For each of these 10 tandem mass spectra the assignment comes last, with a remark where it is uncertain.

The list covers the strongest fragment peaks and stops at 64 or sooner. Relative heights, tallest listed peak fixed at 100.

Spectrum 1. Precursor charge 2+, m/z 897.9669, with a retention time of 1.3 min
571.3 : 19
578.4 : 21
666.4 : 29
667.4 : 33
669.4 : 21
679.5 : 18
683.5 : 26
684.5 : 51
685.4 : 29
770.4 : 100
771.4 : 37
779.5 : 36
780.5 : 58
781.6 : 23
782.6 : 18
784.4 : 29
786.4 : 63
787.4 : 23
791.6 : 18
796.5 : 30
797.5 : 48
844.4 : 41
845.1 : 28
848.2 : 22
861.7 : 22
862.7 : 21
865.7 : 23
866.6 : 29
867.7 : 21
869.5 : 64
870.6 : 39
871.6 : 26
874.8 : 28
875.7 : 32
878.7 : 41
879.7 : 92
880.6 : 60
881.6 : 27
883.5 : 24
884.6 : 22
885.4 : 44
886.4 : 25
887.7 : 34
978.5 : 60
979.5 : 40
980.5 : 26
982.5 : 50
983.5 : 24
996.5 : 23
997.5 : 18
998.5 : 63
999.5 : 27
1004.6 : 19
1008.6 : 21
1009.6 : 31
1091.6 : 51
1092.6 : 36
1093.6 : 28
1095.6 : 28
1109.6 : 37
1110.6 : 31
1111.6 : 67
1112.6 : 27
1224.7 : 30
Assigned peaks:
683.5 b(6)+
796.5 b(7)+
885.4 y(7)+
886.4 y(7)+ iso1
998.5 y(8)+
999.5 y(8)+ iso1
1109.6 b(10)+
1110.6 b(10)+ iso1
1111.6 y(9)+
1112.6 y(9)+ iso1
1224.7 y(10)+
Peptide: LPETELLLAEVTYM(+15.99)R with an M+1 precursor (80%)

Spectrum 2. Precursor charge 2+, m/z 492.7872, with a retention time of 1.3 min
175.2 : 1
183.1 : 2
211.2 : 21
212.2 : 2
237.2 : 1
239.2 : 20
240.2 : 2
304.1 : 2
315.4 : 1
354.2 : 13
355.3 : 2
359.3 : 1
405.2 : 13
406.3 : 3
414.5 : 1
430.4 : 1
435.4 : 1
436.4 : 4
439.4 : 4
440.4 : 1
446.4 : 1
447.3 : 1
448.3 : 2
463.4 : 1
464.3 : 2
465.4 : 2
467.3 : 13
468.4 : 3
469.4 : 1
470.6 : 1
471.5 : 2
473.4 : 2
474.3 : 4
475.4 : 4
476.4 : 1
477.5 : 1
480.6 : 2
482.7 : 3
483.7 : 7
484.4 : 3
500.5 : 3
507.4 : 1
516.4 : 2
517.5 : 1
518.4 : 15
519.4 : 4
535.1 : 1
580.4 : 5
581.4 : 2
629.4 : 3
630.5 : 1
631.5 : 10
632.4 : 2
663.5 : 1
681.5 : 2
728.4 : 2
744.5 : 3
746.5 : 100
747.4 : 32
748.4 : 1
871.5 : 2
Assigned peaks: -
Peptide: no peptide assigned

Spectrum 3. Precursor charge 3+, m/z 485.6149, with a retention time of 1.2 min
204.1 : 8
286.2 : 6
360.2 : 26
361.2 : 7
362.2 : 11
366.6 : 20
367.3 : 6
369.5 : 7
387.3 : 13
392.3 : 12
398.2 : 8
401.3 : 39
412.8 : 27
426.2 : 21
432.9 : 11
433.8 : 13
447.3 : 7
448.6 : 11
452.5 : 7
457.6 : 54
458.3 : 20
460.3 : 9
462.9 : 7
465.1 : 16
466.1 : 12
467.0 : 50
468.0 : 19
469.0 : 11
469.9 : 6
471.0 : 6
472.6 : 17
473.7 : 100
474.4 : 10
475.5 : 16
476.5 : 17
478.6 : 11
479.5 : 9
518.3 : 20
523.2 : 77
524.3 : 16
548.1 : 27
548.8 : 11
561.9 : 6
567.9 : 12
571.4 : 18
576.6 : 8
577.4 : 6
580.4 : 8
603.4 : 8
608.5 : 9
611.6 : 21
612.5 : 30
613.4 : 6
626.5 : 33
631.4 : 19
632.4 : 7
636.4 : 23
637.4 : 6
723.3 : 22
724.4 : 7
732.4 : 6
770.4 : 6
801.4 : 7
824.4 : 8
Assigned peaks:
204.1 y(2)+
286.2 y(3)-NH3+
360.2 y(4)+
361.2 y(4)+ iso1
362.2 y(7)++
366.6 b(7)++
401.3 b(8)-H2O++
412.8 y(8)++
447.3 b(4)+
467.0 b(9)++
518.3 b(5)+
523.2 y(5)+
524.3 y(5)+ iso1
567.9 b(11)-H2O++
603.4 a(6)+
626.5 b(12)++
631.4 b(6)+
632.4 b(6)+ iso1
636.4 y(6)+
723.3 y(7)+
724.4 y(7)+ iso1
732.4 b(7)+
801.4 b(8)-H2O+
824.4 y(8)+
Peptide: (+26.02)-HAVIALTSIYGVGK (75%)

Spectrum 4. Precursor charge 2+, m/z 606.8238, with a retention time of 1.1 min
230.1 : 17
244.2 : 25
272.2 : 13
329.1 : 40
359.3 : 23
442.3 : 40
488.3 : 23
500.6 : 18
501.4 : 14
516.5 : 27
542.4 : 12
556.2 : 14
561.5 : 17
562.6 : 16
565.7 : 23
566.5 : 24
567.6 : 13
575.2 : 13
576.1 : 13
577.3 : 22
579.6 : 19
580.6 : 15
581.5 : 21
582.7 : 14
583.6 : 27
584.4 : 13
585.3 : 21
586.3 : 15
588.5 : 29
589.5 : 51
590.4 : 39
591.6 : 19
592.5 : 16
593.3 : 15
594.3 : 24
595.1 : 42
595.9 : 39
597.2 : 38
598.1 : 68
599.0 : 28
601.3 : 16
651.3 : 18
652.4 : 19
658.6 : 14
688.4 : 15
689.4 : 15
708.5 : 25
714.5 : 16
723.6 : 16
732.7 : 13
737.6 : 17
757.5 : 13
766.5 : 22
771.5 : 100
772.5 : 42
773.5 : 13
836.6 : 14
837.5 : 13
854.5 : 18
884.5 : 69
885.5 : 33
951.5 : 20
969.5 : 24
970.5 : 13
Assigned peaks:
230.1 b(2)+
244.2 y(2)+
329.1 b(3)+
359.3 y(3)+
442.3 b(4)+
488.3 y(4)+
594.3 b(6)-H2O+
598.1 prec-H2O++
601.3 y(5)+
714.5 y(6)+
771.5 y(7)+
772.5 y(7)+ iso1
854.5 b(8)+
884.5 y(8)+
885.5 y(8)+ iso1
951.5 b(9)-H2O+
969.5 b(9)+
970.5 b(9)+ iso1
Peptide: N(+0.98)NVIGLLEDPK (55%); or NN(+0.98)VIGLLEDPK (45%)

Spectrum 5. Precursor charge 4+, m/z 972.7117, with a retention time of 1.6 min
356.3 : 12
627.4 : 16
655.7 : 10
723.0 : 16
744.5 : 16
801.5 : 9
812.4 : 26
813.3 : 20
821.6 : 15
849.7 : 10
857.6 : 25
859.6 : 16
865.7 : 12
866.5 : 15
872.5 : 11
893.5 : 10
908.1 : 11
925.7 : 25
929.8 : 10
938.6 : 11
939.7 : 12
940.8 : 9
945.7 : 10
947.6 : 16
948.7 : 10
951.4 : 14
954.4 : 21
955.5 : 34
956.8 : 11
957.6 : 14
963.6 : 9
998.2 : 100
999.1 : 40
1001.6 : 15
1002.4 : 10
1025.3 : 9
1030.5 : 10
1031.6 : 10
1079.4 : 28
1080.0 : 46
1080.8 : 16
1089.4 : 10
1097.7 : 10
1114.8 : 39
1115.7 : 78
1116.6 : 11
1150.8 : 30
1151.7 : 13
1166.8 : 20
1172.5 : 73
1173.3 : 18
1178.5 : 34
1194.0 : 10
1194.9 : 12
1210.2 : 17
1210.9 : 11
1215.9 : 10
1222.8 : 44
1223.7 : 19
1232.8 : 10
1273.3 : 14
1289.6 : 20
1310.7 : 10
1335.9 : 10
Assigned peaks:
356.3 b(3)+
801.5 b(7)+
872.5 b(8)+
925.7 y(27)+++
938.6 b(18)-H2O++
947.6 b(18)++
998.2 y(19)++
1001.6 b(9)+
1002.4 b(9)+ iso1
1031.6 b(20)++
1114.8 y(21)++ or b(10)+
1150.8 y(22)++
1178.5 y(34)+++
1194.0 y(23)++
1222.8 y(24)++
1273.3 y(25)++
Peptide: NQLPSNFAELN(+0.98)NTGSAAYPAGASTAAGFLSHFVENYR (20%); or NQLPSNFAELNN(+0.98)TGSAAYPAGASTAAGFLSHFVENYR (20%); or NQLPSNFAELNNTGSAAYPAGASTAAGFLSHFVENYR with an M+1 precursor (20%); or NQLPSN(+0.98)FAELNNTGSAAYPAGASTAAGFLSHFVENYR (10%)

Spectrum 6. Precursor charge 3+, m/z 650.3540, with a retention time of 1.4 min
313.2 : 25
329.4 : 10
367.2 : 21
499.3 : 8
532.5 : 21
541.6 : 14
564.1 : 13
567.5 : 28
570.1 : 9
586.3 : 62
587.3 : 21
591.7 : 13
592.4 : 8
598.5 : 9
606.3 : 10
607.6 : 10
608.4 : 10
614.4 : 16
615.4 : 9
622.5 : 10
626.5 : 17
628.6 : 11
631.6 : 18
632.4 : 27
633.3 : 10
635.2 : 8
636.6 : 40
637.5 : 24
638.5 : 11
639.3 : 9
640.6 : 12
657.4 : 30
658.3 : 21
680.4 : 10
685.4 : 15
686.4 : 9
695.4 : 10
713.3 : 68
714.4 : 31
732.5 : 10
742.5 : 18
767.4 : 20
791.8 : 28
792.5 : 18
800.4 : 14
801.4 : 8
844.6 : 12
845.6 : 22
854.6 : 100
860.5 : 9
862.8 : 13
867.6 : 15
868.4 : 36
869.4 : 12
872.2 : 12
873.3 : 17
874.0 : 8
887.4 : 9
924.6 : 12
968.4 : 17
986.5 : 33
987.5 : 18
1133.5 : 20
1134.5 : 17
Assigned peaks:
367.2 y(3)+
598.5 y(11)++
635.2 b(13)++
680.4 y(6)+
742.5 b(15)++
767.4 y(7)+
854.6 y(16)++
867.6 b(9)+
868.4 y(8)+
869.4 y(8)+ iso1
968.4 b(10)+
Peptide: GAIPTQSVLTITSN(+0.98)VVYGK (85%)

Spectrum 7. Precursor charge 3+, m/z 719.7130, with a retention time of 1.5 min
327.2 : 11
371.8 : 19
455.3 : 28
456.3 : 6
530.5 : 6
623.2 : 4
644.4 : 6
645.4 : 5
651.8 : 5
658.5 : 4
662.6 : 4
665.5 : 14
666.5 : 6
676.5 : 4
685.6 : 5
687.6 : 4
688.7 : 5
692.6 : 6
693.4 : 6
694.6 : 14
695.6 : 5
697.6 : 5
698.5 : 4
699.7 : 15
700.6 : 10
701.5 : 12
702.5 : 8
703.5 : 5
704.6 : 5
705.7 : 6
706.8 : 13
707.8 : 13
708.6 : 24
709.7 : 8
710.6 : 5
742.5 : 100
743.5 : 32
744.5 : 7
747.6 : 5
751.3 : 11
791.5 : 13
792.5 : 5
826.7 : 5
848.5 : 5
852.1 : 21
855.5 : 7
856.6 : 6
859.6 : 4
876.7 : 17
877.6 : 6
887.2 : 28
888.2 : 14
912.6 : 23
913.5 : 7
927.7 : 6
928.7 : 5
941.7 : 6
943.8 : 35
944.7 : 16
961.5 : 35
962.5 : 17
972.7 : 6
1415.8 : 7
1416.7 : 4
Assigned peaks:
327.2 b(3)+
371.8 y(8)++
455.3 b(4)+
456.3 b(4)+ iso1
530.5 y(11)++
651.8 b(12)++
665.5 b(6)+
666.5 b(6)+ iso1
699.7 b(13)-H2O++
708.6 b(13)++
742.5 y(8)+
743.5 y(8)+ iso1
852.1 y(17)++
855.5 y(9)+
876.7 b(17)-H2O++
912.6 y(10)+ or b(8)+
972.7 y(19)++
1415.8 b(13)+
1416.7 b(13)+ iso1
Peptide: NVLQPIGW(+3.99)DAFGLPAEGAAVK (80%)

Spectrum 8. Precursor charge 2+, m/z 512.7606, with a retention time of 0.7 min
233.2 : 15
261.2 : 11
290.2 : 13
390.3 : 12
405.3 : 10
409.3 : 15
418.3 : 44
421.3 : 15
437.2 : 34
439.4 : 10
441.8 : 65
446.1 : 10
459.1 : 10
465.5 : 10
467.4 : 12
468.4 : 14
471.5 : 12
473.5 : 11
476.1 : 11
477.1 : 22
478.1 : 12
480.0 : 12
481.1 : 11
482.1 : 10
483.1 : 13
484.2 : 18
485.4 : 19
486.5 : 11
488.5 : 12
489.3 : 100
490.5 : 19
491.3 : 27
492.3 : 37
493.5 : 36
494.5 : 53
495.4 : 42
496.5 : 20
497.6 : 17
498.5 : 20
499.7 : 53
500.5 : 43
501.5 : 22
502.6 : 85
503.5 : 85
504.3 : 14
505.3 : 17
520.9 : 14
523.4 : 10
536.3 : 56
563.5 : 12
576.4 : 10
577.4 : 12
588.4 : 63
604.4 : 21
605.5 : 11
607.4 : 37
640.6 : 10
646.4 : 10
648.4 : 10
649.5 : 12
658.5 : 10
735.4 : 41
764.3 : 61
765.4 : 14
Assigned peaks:
290.2 b(3)+
409.3 a(4)+
418.3 y(4)+
437.2 b(4)+
441.8 y(8)++
489.3 y(5)+
490.5 y(5)+ iso1
503.5 prec-H2O++
536.3 b(5)+
588.4 y(6)+
607.4 b(6)+
735.4 y(7)+
Peptide: AAFFVAN(+0.98)GAR (90%)

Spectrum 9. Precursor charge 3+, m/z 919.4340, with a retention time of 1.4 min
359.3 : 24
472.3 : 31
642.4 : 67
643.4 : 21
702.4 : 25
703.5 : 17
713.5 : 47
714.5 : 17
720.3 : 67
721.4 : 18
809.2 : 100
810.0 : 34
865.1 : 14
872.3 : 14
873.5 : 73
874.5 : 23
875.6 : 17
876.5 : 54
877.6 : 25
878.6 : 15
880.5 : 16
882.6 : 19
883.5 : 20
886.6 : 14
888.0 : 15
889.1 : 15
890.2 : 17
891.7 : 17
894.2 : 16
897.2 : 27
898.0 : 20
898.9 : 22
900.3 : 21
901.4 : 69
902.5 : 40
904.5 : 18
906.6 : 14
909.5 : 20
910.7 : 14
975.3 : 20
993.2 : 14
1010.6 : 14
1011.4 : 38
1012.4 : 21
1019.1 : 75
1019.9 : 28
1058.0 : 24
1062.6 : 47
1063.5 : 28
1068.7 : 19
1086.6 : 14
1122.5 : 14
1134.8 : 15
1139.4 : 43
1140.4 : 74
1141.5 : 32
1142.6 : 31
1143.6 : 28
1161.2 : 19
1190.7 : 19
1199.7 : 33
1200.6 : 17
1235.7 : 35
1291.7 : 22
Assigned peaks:
359.3 y(3)+
472.3 y(4)+
642.4 y(6)+
643.4 y(6)+ iso1
702.4 b(7)-H2O+
713.5 y(7)+
714.5 y(7)+ iso1
720.3 b(7)+
721.4 b(7)+ iso1
809.2 y(16)++
873.5 y(17)++
876.5 y(8)+
877.6 y(8)+ iso1
880.5 b(8)+
1011.4 b(9)+
1012.4 b(9)+ iso1
1019.1 y(19)++
1058.0 b(20)++
1062.6 y(10)+
1063.5 y(10)+ iso1
1068.7 y(20)++
1086.6 b(21)++
1139.4 b(10)+
1190.7 y(11)+
1199.7 b(23)++
1291.7 b(25)++
Peptide: LTGYDAVC(+57.02)MQPN(+0.98)SGAQGEYAGLLAIR (50%); or LTGYDAVC(+57.02)MQ(+0.98)PNSGAQGEYAGLLAIR (40%); or LTGYDAVC(+57.02)MQPNSGAQ(+0.98)GEYAGLLAIR (5%)

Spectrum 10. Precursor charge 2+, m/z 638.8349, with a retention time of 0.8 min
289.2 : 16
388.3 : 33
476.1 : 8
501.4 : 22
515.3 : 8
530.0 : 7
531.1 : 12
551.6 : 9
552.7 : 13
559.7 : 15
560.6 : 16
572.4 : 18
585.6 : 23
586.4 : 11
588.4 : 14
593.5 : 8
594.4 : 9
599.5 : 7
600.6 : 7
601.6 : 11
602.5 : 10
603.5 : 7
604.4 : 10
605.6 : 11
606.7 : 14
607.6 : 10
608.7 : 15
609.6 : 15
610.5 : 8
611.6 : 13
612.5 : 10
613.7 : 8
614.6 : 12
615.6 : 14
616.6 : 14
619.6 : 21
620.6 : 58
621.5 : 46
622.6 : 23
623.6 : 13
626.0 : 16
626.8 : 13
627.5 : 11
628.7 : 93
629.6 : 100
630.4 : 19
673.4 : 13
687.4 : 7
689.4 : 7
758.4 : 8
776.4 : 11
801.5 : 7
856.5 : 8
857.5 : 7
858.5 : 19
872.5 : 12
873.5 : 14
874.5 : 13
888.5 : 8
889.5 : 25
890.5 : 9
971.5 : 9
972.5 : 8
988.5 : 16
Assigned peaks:
289.2 y(2)+
388.3 y(3)+
501.4 y(4)+
572.4 y(5)+
604.4 b(6)+
629.6 prec-H2O++
673.4 y(6)+
687.4 b(7)-H2O+
758.4 b(8)-H2O+
776.4 b(8)+
801.5 y(7)+
858.5 y(8)+
872.5 b(9)-NH3+
889.5 b(9)+
890.5 b(9)+ iso1
971.5 b(10)-NH3+
988.5 b(10)+
Peptide: GVM(+31.99)VGQTAIVNR (80%)

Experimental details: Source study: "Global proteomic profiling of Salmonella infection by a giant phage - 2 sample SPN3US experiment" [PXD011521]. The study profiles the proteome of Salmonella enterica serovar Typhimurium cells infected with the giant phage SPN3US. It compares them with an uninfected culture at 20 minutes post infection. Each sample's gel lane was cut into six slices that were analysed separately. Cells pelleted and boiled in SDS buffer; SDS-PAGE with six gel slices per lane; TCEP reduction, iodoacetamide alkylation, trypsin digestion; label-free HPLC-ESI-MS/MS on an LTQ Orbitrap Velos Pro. Digestion protease: trypsin. Source instrument: LTQ Orbitrap Velos. Fragments were measured at unit resolution, so match them within 0.5 m/z.